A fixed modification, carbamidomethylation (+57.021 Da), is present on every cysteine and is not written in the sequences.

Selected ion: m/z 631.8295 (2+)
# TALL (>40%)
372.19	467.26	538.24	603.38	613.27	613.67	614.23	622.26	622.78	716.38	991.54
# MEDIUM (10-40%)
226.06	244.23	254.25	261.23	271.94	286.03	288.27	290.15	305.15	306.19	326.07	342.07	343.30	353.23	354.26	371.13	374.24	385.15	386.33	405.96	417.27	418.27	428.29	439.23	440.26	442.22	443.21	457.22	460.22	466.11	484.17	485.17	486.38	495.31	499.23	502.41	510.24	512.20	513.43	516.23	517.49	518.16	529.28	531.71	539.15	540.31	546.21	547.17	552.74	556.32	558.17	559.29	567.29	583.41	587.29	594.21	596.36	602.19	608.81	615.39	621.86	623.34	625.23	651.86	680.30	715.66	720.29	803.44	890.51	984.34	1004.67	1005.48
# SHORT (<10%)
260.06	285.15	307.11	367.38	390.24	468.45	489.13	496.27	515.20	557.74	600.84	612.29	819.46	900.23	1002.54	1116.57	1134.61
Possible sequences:
#1 GTITSSTGPSLNK [0.99]
Modified residues: none
Formula: C52H91N15O21
Precursor mass error: -5.5 ppm
Intensity explained: 25%
Backbone bonds with an ion: 10 of 12
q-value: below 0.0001
Protein match: Voltage-gated hydrogen channel 1 (AB1Y20_018187, A0AB34JMX3)
Protein positions: 373-385
Protein's organism: Prymnesium parvum
Annotation: 254.25 [b3-H2O], 261.23 [y2], 374.24 [y3], 442.22 [b5-H2O], 460.22 [b5], 529.28 [b6-H2O], 547.17 [b6], 558.17 [y5], 603.38 [y12^2], 615.39 [y6], 622.78 [precursor-H2O^2], 716.38 [y7], 803.44 [y8], 890.51 [y9], 991.54 [y10], 1002.54 [b11], 1116.57 [b12]

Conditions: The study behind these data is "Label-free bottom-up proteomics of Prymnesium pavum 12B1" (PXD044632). The analysed material came from Prymnesium parvum. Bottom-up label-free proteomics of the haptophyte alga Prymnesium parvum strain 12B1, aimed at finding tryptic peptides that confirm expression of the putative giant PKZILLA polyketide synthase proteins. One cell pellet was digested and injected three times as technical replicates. Digest: trypsin. Which instrument and fragmentation? Orbitrap Fusion and CID. The fragment scans are low resolution (about ±0.5 m/z).